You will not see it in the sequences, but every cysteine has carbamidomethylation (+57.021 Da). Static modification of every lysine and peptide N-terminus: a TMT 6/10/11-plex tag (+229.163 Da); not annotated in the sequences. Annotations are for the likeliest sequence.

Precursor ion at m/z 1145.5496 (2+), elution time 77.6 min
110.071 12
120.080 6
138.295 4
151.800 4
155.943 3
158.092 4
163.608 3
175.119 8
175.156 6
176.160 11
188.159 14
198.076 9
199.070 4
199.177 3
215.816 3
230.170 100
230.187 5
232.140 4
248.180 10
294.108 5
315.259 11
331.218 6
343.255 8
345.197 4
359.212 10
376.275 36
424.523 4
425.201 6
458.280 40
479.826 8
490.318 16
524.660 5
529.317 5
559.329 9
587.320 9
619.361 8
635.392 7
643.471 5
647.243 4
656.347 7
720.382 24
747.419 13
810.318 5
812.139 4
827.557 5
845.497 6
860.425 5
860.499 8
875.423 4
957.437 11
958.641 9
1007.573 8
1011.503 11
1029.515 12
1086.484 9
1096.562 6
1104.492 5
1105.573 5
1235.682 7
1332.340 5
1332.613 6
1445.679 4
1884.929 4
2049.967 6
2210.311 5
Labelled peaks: Imm-F 120.080 | whole tag 230.170 | a1 315.259 | b1 343.255 | y1 376.275 | b2 458.280 | y2 490.318 | a3 559.329 | b3 587.320 | y3 619.361 | b4-H3PO4 656.347 | y4 747.419 | y5 860.499 | b7-H3PO4 957.437 | y6 1007.573 | b8-H3PO4 1086.484 | parent-H3PO4^2 1096.562 | y8 1235.682 | b10-H3PO4 1332.613
Top hit: LDES[Phospho]GEDEVFLQENK (99%)
Mods: phosphorylation on S4
Formula: C90[13C]8H155N20[15N]2O38P
Calculated mass: 2289.0819 Da
Bonds covered: 10 of 14
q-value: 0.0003
Taxon: Homo sapiens
Precursor neutral mass: 2289.085 Da

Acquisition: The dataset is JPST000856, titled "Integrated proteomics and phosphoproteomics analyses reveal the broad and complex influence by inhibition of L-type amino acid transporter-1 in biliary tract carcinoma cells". Organism(s): Homo sapiens. Conditions of this sample: strain: KKU-213; material: biliary tract cancer cells; extract: IMAC phosphopeptide enrichment. Digestion protease: trypsin. Spectra from Q Exactive.